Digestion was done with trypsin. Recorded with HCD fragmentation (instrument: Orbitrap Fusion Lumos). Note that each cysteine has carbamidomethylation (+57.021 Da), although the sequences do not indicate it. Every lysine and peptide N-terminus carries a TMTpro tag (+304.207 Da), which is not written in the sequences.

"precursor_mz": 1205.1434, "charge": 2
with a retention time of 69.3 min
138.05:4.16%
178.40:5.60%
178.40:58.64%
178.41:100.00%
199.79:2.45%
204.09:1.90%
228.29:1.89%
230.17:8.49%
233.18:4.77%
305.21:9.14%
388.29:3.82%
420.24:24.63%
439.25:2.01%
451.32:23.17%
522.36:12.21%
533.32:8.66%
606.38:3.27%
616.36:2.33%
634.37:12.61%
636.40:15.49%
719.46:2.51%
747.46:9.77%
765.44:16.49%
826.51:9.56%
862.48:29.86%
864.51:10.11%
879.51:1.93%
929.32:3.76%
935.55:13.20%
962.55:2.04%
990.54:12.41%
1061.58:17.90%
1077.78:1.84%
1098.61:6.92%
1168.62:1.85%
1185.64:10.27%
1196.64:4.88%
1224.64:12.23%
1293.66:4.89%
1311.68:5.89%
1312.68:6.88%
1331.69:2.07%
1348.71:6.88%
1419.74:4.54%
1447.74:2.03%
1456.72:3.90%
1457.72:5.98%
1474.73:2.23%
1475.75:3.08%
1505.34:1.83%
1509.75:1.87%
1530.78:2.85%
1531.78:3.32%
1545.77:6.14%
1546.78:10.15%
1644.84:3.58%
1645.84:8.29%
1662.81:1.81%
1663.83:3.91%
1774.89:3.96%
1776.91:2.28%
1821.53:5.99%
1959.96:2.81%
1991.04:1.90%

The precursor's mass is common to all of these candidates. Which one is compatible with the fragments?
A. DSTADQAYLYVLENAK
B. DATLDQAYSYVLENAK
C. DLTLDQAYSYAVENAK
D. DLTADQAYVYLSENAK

Best fit: C

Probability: 0.99
Assignments: 862.48 is b5; 420.24 is b1; 451.32 is y1; 1061.58 is b7; 765.44 is y4; 636.40 is y3; 935.55 is y6; 634.37 is b3; 990.54 is b6; 1224.64 is b8; 522.36 is y2; 1185.64 is y8; 1546.78 is b11 isotope; 864.51 is y5; 747.46 is b4; 305.21 is intact tag; 533.32 is b2; 1098.61 is y7; 1348.71 is y9; 1312.68 is b9 isotope; 1545.77 is b11; 1457.72 is b10-H2O isotope; 1311.68 is b9; 1293.66 is b9-H2O; 1196.64 is a8; 1419.74 is y10; 1456.72 is b10-H2O; 1644.84 is b12; 1531.78 is y11-NH3 isotope; 606.38 is a3; 1475.75 is b10 isotope; 1530.78 is y11-NH3; 719.46 is a4; 616.36 is b3-H2O; 1474.73 is b10; 962.55 is a6; 1168.62 is y8-NH3; 1662.81 is y12